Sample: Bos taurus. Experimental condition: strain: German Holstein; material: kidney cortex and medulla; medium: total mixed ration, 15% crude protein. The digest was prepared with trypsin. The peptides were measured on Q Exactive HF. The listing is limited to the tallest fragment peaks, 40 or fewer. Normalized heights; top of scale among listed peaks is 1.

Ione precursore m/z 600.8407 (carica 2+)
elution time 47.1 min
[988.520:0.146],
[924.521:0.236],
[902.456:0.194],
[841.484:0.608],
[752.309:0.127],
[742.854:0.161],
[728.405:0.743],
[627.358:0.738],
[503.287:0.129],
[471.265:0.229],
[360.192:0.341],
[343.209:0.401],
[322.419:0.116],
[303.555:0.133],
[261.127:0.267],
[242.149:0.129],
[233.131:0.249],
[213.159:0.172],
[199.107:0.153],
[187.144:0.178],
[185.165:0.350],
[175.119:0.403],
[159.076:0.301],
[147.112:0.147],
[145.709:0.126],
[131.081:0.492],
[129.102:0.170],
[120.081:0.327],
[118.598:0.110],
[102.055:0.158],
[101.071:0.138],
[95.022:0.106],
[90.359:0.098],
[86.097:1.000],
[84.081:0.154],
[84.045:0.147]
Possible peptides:
#1 VLM[+15.9949]LTGVQPAR (0.99)
Mods: oxidation on M3
Chemical formula: C52H93N15O15S
Calculated mass: 1199.6696 Da
Mass error: -2.3 ppm
Backbone bonds with an ion: 7 of 10
Protein: Solute carrier family 13 (Sodium-dependent dicarboxylate transporter), member 3 (SLC13A3, A1A4I3)
Protein positions: 116-126
Protein's organism: Bos taurus
Precursor neutral mass: 1199.667 Da
Peak identities: Imm-Q-17 (84.045) | Imm-L/I (86.097) | Imm-Q (101.071) | int TG-28 (131.081) | int TG (159.076) | y1 (175.119) | a2 (185.165) | b2 (213.159) | int LM[+15.9949]-28 (233.131) | int LM[+15.9949] (261.127) | y3 (343.209) | b3 (360.192) | y4 (471.265) | y6 (627.358) | y7 (728.405) | y8 (841.484) | y9-64 (924.521) | y9 (988.520)